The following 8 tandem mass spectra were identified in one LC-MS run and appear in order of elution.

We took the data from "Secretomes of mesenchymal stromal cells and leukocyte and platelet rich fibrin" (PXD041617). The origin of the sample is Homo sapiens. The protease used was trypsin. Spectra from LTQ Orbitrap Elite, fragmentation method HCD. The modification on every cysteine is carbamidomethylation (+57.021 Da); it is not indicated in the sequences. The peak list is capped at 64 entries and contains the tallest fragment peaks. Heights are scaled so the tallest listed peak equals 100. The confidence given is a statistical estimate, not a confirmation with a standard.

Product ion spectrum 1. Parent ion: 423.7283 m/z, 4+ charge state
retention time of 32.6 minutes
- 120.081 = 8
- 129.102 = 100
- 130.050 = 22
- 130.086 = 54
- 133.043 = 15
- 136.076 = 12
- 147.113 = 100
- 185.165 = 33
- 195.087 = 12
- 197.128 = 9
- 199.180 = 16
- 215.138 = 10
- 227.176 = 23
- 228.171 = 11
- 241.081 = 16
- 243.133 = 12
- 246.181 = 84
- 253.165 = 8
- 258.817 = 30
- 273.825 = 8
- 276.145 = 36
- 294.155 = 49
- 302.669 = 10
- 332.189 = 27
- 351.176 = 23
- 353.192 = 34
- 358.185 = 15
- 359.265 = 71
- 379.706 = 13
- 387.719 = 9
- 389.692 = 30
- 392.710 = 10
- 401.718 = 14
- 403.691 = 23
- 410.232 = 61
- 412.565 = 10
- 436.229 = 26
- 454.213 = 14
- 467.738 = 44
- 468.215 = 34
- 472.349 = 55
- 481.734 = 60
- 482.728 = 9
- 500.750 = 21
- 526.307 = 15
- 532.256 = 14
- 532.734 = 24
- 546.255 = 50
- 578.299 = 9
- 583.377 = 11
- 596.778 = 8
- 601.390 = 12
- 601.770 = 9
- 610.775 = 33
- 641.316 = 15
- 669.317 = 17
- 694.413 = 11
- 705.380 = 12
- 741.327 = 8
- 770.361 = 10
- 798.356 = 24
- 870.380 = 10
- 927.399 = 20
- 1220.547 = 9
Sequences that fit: {"GVHGPRTPCEEILVK": "confident"}
Formula: C73H122N22O22S
Protein: Filamin-A (FLNA, P21333)
Specificity: one end was not made by the enzyme
Peak labels: a2 (129.102), y1-NH3 (130.086), imm C(cam) (133.043), y1 (147.113), internal HG (195.087), internal IL-CO (199.180), internal EI-CO (215.138), internal IL (227.176), y2-H2O (228.171), internal EI (243.133), y2 (246.181), b3-H2O (276.145), b3 (294.155), b6²⁺ (302.669), b4 (351.176), b7²⁺ (353.192), y3 (359.265), b8-H2O²⁺ (392.710), b8²⁺ (401.718), y4 (472.349), b9²⁺ (481.734), b10²⁺ (546.255), y5-H2O (583.377), y5 (601.390), b11-H2O²⁺ (601.770), b11²⁺ (610.775), b7 (705.380), b11 (1220.547)

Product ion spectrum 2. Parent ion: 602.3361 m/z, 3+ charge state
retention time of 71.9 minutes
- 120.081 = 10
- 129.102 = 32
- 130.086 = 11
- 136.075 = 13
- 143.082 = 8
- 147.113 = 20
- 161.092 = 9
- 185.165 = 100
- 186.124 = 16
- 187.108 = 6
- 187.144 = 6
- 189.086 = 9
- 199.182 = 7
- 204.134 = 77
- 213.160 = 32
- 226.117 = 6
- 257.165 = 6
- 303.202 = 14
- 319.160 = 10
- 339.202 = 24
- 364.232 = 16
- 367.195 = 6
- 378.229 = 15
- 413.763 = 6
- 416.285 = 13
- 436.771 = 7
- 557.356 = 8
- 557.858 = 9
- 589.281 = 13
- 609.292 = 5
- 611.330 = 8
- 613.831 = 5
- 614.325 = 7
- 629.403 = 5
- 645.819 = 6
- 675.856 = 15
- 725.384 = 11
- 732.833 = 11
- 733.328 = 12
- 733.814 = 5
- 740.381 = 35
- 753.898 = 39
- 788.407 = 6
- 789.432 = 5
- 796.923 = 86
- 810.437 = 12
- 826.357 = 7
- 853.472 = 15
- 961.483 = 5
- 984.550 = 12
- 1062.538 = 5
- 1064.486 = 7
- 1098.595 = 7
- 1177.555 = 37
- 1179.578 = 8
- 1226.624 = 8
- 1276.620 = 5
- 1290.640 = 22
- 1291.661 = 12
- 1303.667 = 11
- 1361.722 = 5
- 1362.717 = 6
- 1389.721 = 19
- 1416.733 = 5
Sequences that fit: {"VLLD(-18.01)GVQNPRAEDLVGK": "fairly confident"}
Formula: C79H133N23O25
Protein: Complement C3 (C3, P01024)
Peak labels: y1-H2O (129.102), y1-NH3 (130.086), y1 (147.113), a2 (185.165), y2-H2O (186.124), y2-NH3 (187.108), y2 (204.134), b2 (213.160), y3 (303.202), internal LD(-18.01)GV (367.195), y4 (416.285), y11²⁺ (613.831), y14²⁺ (740.381), y15-NH3²⁺ (788.407), y15²⁺ (796.923), y16²⁺ (853.472), y9 (984.550), y10 (1098.595), a13 (1361.722), a13 isotope (1362.717), b13 (1389.721)

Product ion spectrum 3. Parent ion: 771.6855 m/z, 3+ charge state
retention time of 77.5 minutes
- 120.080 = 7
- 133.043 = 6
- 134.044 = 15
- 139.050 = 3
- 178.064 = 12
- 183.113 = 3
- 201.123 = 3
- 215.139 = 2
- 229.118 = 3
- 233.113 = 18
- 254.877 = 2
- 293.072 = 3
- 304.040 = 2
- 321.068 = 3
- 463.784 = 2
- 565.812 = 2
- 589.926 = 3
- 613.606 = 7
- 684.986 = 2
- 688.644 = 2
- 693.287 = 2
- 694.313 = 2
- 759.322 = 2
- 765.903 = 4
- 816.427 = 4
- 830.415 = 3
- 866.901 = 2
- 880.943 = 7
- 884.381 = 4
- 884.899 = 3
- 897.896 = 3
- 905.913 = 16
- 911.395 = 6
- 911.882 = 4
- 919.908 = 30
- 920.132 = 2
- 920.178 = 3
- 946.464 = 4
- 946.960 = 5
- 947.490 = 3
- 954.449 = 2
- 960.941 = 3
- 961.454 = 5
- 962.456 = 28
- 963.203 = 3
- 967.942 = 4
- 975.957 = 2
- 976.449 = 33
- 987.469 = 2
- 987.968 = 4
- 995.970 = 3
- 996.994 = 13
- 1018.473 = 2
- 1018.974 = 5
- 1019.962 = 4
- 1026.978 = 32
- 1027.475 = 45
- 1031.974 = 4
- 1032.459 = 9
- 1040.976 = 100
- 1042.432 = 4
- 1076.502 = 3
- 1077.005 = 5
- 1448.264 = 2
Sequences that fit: {"CCTESLVNRRPCFSALEVD": "fairly confident"}
Formula: C94H153N29O33S3
Protein: Albumin (ALB, P02768)
Specificity: one end was not made by the enzyme
Peak labels: imm F (120.080), a1 (133.043), y1 (134.044), internal SL-H2O (183.113), internal SL (201.123), internal EV (229.118), y2 (233.113), a2 (293.072), b2 (321.068), b14²⁺ (884.381), b15-NH3²⁺ (911.395), b15²⁺ (919.908), y16²⁺ (946.464), y16²⁺ isotope (946.960), b16-NH3²⁺ (967.942), b16²⁺ (976.449), y17²⁺ (996.994), b17-H2O²⁺ (1031.974), b17-NH3²⁺ (1032.459), b17²⁺ (1040.976), y18²⁺ (1077.005)

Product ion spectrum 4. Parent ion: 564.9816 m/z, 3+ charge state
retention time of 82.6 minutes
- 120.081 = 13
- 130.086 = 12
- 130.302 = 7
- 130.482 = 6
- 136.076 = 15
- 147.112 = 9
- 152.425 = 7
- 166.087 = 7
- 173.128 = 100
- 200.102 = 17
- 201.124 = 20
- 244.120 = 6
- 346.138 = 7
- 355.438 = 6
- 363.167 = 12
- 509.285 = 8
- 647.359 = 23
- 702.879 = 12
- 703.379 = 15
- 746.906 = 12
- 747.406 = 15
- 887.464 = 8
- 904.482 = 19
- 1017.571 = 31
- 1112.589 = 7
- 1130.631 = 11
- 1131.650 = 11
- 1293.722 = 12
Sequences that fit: {"SLAQYLINARLSSEK": "fairly confident"}
Formula: C74H125N21O24
Protein: Poly(rC)-binding protein 1 (PCBP1, Q15365)
Specificity: one end was not made by the enzyme
Peak labels: y1-NH3 (130.086), imm Y (136.076), y1 (147.112), a2 (173.128), internal AQ (200.102), b2 (201.124), internal AQY (363.167), y9²⁺ (509.285), y11²⁺ (647.359), y12-NH3²⁺ (702.879), y12-NH3²⁺ isotope (703.379), y13²⁺ (746.906), y13²⁺ isotope (747.406), y8-NH3 (887.464), y8 (904.482), y9 (1017.571), b10 (1130.631), y11 (1293.722)

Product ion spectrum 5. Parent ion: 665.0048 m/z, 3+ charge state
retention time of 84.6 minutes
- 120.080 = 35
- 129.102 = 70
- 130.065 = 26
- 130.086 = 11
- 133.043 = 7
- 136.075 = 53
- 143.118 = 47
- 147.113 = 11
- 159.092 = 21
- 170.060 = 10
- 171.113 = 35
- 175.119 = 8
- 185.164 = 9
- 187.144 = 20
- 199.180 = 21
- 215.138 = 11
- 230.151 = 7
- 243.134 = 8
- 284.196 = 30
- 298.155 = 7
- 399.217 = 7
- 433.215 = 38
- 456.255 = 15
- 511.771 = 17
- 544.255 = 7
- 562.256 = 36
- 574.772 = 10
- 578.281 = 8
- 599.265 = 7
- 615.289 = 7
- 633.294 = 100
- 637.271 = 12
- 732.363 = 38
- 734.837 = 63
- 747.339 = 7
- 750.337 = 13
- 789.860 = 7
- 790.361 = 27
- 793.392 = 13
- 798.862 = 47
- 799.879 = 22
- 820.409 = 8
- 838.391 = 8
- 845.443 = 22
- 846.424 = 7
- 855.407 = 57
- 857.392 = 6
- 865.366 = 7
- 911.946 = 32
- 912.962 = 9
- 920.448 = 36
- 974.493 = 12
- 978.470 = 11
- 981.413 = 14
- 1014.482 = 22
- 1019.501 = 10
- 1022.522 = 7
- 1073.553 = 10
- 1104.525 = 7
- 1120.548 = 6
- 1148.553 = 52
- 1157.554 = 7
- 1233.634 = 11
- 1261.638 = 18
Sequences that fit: {"AVILQGSNDVELVAEGNSR, carrying a sodium ion in place of a proton (+21.982 Da) at an undetermined site": "fairly confident"}
Protein: Collagen alpha-2(I) chain (COL1A2, P08123)
Peak labels: a2 (143.118), b2 (171.113), y1 (175.119), internal EL-CO (215.138), internal EL (243.134), b3 (284.196), y4 (433.215), y5 (562.256), y6-H2O (615.289), y6 (633.294), y7 (732.363), y14²⁺ (734.837), y15-H2O²⁺ (789.860), y15²⁺ (798.862), y8 (845.443), y16²⁺ (855.407), y17²⁺ (911.946), b9 (920.448), y9 (974.493), y10 (1073.553), b11 (1148.553), b12 (1261.638)

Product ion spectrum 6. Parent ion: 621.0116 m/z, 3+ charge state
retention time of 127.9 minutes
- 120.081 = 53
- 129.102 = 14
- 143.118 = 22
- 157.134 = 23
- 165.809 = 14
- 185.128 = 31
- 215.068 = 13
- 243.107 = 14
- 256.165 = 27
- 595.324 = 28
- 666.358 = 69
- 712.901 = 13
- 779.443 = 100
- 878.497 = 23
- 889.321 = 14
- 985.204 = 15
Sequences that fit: {"LAAVDATVNQVLASRYGI": "fairly confident"}
Formula: C82H137N23O26
Protein: Protein disulfide-isomerase A6 (PDIA6, Q15084)
Specificity: one end was not made by the enzyme
Peak labels: a2 (157.134), b2 (185.128), internal NQ (243.107), b3 (256.165), y5 (595.324), y6 (666.358), y7 (779.443), y8 (878.497)

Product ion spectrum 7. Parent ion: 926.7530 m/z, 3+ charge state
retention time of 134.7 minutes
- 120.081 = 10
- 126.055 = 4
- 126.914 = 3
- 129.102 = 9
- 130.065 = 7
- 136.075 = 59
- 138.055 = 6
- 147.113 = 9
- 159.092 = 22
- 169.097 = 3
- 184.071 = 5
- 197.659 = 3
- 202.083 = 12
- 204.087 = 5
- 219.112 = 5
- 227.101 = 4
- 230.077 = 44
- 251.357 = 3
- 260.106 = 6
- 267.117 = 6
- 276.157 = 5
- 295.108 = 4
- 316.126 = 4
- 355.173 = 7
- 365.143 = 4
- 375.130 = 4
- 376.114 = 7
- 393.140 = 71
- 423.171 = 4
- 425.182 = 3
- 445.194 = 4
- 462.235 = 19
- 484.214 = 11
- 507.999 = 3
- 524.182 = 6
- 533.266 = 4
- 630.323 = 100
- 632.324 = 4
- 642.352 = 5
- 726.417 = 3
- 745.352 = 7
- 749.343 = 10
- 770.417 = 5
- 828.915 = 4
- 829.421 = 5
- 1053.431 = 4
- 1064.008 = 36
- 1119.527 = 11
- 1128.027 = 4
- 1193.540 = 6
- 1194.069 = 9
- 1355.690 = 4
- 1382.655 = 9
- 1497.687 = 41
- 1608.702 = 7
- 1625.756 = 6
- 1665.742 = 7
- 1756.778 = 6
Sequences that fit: {"NDYMQPEEDWDRDLLLDPAWEK": "confident"}
Formula: C123H176N30O42S
Protein: Alpha-actinin-1 (ACTN1, P12814)
Specificity: one end was not made by the enzyme
Peak labels: y1-H2O (129.102), imm Y (136.075), y1 (147.113), imm W (159.092), internal PA (169.097), a2 (202.083), internal PE (227.101), b2 (230.077), internal MQ (260.106), internal YM-CO (267.117), y2 (276.157), internal YM (295.108), internal WE (316.126), internal PAW (355.173), a3 (365.143), b3-H2O (375.130), b3-NH3 (376.114), b3 (393.140), internal YMQ (423.171), y3 (462.235), b4 (524.182), y4 (533.266), y5 (630.323), y6 (745.352), y13²⁺ (828.915), y13²⁺ isotope (829.421), y17²⁺ (1064.008), y18-NH3²⁺ (1119.527), y18²⁺ (1128.027), y19²⁺ (1193.540)

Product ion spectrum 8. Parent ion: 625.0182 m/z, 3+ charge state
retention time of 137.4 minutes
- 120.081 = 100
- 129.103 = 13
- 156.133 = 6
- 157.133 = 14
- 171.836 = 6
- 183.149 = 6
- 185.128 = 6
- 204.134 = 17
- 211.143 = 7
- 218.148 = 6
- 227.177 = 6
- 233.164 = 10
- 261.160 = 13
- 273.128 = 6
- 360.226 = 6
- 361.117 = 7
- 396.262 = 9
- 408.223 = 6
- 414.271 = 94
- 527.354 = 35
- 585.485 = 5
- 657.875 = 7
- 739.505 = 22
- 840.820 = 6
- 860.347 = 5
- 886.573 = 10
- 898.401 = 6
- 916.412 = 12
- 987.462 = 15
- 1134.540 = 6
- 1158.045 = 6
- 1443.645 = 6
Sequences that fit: {"ALICEASGGGAFLVLPLGK": "fairly confident"}
Formula: C85H141N21O24S
Protein: Coronin-1A (CORO1A, P31146)
Specificity: one end was not made by the enzyme
Peak labels: imm F (120.081), y1-H2O (129.103), a2 (157.133), internal LP-CO (183.149), b2 (185.128), y2 (204.134), internal LP (211.143), internal LI (227.177), internal FL-CO (233.164), internal FL (261.160), internal FLV (360.226), internal CEA (361.117), y4-H2O (396.262), y4 (414.271), y5 (527.354), y7 (739.505), y8 (886.573), b10-H2O (898.401), b10 (916.412), b11 (987.462)